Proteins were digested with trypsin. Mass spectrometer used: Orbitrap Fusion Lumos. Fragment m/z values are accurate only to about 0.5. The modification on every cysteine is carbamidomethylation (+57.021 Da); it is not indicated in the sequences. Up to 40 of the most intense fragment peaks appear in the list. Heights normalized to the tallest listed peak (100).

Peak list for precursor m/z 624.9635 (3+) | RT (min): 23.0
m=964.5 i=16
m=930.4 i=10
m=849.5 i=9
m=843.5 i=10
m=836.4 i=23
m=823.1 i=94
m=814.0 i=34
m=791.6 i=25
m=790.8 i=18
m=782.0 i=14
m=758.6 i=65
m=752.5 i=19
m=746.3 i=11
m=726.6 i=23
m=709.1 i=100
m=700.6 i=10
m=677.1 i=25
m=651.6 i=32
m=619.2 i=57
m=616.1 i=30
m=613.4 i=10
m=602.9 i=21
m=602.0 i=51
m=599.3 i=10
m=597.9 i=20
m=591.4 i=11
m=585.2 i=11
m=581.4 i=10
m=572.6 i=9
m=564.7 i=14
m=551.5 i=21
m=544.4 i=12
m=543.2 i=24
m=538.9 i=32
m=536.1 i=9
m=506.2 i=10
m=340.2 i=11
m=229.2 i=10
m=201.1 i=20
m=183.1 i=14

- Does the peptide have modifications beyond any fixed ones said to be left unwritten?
  Yes. Modification list: oxidation on M13.

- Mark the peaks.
  a2 201.1
b2 229.2
b3-H2O 340.2
y13+++ 506.2
b10-H2O++ 538.9
y9++ 551.5
y10++ 602.0
precursor-H2O+++ 619.2
y11++ 651.6
y12++ 709.1
y13++ 758.6
b14-H2O++ 791.6
y14-H2O++ 814.0
y14++ 823.1
y7 836.4
y8 964.5

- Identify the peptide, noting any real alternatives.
  EVEVDVTHKGDEM(ox)NVR, 99%